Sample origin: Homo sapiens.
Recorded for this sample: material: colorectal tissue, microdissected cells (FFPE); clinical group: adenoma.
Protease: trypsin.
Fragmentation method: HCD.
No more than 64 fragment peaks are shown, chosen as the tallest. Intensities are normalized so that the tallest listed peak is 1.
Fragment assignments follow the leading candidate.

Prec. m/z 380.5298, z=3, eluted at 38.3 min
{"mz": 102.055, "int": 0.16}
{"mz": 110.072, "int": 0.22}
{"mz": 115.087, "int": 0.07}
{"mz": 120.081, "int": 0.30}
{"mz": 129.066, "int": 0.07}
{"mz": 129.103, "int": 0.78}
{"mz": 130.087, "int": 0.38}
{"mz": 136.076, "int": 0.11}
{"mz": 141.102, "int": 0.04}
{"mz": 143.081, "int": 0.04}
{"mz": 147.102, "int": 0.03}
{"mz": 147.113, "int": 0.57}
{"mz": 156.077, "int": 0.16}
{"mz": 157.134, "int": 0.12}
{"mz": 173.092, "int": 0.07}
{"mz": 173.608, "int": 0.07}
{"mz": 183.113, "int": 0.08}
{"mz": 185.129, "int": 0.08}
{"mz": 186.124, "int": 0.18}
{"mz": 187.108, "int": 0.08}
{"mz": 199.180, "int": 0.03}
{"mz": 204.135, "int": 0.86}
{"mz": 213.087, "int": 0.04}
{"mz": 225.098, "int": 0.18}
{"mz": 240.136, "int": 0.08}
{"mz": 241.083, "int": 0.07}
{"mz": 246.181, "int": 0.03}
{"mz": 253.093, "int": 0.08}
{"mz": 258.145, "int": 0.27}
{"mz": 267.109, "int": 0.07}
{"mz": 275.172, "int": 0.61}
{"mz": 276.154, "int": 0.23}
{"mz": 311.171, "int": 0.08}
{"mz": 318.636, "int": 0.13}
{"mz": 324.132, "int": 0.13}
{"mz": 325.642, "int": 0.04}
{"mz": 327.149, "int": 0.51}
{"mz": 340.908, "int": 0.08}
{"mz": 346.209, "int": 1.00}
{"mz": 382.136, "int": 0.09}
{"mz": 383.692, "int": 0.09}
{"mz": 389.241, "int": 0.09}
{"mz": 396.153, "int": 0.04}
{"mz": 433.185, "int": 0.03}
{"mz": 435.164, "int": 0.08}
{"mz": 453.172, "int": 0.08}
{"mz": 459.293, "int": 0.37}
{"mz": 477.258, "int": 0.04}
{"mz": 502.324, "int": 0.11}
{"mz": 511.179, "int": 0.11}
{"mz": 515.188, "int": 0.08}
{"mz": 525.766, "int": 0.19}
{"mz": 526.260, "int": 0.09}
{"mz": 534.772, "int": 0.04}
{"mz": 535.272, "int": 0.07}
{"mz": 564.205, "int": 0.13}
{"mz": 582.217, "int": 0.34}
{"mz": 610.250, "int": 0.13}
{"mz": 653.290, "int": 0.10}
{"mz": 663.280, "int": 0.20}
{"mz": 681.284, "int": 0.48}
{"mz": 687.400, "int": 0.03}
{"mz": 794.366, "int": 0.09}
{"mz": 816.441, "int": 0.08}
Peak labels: 147.113 -> y(1), 204.135 -> y(2), 275.172 -> y(3), 346.209 -> y(4), 173.608 -> y(4)++, 459.293 -> y(5), 687.400 -> y(7), 816.441 -> y(8), 477.258 -> y(9)++, 534.772 -> y(10)++, 324.132 -> b(3), 453.172 -> b(4), 582.217 -> b(5), 681.284 -> b(6), 794.366 -> b(7), 129.103 -> y(1)-H2O, 130.087 -> y(1)-NH3, 186.124 -> y(2)-H2O, 187.108 -> y(2)-NH3, 258.145 -> y(3)-NH3, 525.766 -> y(10)-H2O++, 526.260 -> y(10)-NH3++, 435.164 -> b(4)-H2O, 564.205 -> b(5)-H2O, 663.280 -> b(6)-H2O, 653.290 -> a(6), 115.087 -> int(AA-CO), 129.066 -> int(AG), 143.081 -> int(AA), 157.134 -> int(LA-CO), 185.129 -> int(LA), 225.098 -> int(N[Deamidated]H-CO), 253.093 -> int(N[Deamidated]H), 267.109 -> int(HE), 382.136 -> int(N[Deamidated]HE), 396.153 -> int(HEE), 511.179 -> int(N[Deamidated]HEE), 102.055 -> immonium E, 110.072 -> immonium H
Sequence: AN[Deamidated]HEEVLAAGK, 0.99
Modifications: deamidation on N2
Chemical formula: C48H78N14O18
Calculated mass: 1138.5619 Da
Bonds covered: 10 of 10
From protein: Purine nucleoside phosphorylase (PNP, P00491)
Location: 255-265
Precursor neutral mass: 1138.568 Da